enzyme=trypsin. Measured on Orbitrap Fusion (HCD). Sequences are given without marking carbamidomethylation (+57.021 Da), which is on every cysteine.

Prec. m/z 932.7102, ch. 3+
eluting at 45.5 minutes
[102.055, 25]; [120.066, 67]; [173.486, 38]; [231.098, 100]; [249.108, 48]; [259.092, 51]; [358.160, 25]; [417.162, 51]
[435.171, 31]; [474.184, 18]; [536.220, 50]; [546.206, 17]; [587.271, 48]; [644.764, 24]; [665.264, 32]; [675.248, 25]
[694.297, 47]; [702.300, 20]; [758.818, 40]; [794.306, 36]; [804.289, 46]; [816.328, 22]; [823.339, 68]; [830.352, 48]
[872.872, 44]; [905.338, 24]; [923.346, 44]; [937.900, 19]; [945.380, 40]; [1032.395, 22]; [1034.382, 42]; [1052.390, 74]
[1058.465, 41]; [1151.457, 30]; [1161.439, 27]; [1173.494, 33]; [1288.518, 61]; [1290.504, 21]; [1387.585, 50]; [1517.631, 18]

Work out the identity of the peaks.
102.055 [a(1)]; 120.066 [y(1)]; 231.098 [y(2)-H2O]; 249.108 [y(2)]; 259.092 [internal-EE]; 358.160 [internal-ELD]; 417.162 [y(4)-H2O]; 435.171 [y(4)]; 474.184 [b(4)]; 536.220 [y(5)]; 587.271 [b(5)]; 665.264 [y(6)]; 702.300 [b(6)]; 794.306 [y(7)]; 830.352 [b(7)]; 905.338 [y(8)-H2O]; 923.346 [y(8)]; 945.380 [b(8)]; 1034.382 [y(9)-H2O]; 1052.390 [y(9)]; 1058.465 [b(9)]; 1151.457 [y(10)]; 1173.494 [b(10)]; 1288.518 [b(11)]; 1387.585 [b(12)]

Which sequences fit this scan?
{"EQSELDQDLDDVEEVEEEETGEET": "99%"}